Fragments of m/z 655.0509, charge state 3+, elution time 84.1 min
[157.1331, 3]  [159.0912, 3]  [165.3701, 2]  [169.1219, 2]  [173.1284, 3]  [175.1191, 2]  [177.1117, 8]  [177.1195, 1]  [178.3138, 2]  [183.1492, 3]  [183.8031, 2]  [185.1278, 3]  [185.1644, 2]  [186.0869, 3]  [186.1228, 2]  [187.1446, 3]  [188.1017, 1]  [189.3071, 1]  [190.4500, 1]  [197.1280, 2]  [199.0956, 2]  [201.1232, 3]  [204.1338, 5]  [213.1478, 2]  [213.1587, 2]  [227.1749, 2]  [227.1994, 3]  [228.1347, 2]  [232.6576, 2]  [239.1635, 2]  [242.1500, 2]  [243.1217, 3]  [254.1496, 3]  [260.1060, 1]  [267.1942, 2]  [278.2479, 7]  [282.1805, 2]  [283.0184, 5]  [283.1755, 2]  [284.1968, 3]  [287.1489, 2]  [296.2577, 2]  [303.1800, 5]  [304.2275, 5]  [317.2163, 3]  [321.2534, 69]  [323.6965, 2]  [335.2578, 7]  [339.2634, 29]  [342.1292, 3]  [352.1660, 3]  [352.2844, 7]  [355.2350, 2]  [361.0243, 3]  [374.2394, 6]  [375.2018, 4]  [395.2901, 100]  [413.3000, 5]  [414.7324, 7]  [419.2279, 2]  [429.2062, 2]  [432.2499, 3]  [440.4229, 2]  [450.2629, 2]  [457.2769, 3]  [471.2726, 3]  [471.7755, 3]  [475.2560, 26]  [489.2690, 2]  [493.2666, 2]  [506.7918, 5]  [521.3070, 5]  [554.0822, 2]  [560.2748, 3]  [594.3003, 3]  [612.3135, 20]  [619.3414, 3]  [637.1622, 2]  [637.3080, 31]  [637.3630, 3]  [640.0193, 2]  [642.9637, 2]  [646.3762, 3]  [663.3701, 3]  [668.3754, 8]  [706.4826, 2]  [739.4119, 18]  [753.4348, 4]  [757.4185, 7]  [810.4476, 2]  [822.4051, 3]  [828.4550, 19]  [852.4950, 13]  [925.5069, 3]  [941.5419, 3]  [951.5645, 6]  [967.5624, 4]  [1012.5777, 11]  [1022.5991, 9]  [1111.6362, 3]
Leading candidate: [+57.0215]-KLTATGQAIAVLAFFGLGK (prob. 0.60) / K[+57.0215]LTATGQAIAVLAFFGLGK (prob. 0.25)
Localization is not certain.
From protein: SP1173 (SP1173, Q9NGV3); Protein positions: 605-623; Protein's organism: Drosophila melanogaster; Neutral mass: 1962.131 Da
Peak identities (first sequence):
186.1228 b1
204.1338 y2
228.1347 GLG internal
282.1805 b2-NH3
284.1968 IAV internal
317.2163 y3
352.1660 FFG internal
355.2350 AIAV internal
374.2394 y4
375.2018 FGLG internal
414.7324 b8^2
471.2726 b9^2
471.7755 b9^2 isotope
506.7918 b10^2
521.3070 y5
668.3754 y6
739.4119 y7
757.4185 b7
810.4476 b8-H2O
828.4550 b8
852.4950 y8
941.5419 b9
951.5645 y9
1012.5777 b10
1022.5991 y10
1111.6362 b11

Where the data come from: Species of origin: Drosophila melanogaster. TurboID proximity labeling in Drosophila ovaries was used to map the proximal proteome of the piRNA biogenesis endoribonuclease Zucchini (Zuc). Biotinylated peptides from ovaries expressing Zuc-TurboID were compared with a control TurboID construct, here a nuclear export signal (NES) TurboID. Sample details: material: ovary; genotype: transgenic Zucchini-TurboID; treatment: bait: Zucchini-TurboID; extract: streptavidin-enriched biotinylated peptides. The protein sample was treated with trypsin for digestion. MS2 spectra: HCD, acquired on Orbitrap Eclipse.